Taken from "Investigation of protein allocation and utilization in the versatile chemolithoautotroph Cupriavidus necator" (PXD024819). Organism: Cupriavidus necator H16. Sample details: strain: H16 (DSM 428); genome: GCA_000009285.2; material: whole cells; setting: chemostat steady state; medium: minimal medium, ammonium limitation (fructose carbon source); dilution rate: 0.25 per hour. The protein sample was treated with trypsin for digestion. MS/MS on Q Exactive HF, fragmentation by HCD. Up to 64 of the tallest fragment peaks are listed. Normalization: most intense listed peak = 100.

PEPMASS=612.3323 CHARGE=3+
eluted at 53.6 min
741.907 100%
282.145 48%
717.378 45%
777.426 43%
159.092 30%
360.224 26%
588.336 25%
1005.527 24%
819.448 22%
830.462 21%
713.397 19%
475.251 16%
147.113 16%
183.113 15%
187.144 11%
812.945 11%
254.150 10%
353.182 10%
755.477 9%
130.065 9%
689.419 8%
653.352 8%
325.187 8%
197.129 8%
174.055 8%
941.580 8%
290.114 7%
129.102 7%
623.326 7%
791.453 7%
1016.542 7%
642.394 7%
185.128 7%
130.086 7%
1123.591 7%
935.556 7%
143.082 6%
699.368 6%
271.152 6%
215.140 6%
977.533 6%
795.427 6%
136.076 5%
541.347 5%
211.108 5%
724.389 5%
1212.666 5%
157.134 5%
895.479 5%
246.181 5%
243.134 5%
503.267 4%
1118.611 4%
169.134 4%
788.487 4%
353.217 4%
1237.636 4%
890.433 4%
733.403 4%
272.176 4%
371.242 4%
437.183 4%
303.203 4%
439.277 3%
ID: [Gln->pyro-Glu]-QVAAGGRPVWLEIDGGVK, high, 99%
Calculated mass: 1833.9737 Da
Precursor error: +0.7 ppm
Bond coverage: 14 of 17
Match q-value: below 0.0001
From protein: Ribulose-phosphate 3-epimerase 2 (rpe2, Q04539)
Residues: 179-196
Organism: Cupriavidus necator
Neutral mass: 1833.975 Da
Ions assigned: 129.10: y1-H2O, 130.09: y1-NH3, 143.08: internal AA, 147.11: y1, 159.09: imm. W, 169.13: internal PV-CO, 183.11: a2, 197.13: internal PV, 211.11: b2, 215.14: internal LE-CO, 243.13: internal LE, 246.18: y2, 254.15: a3, 271.15: internal GGR, 282.15: b3, 303.20: y3, 325.19: a4, 353.18: b4, 360.22: y4, 475.25: y5, 503.27: b10(2+), 588.34: y6, 623.33: b7, 699.37: y7-H2O, 713.40: y13(2+), 717.38: y7, 741.91: y14(2+), 777.43: y15(2+), 791.45: a9, 812.95: y16(2+), 819.45: b9, 830.46: y8, 977.53: a10, 1005.53: b10, 1016.54: y9, 1118.61: b11, 1212.67: y11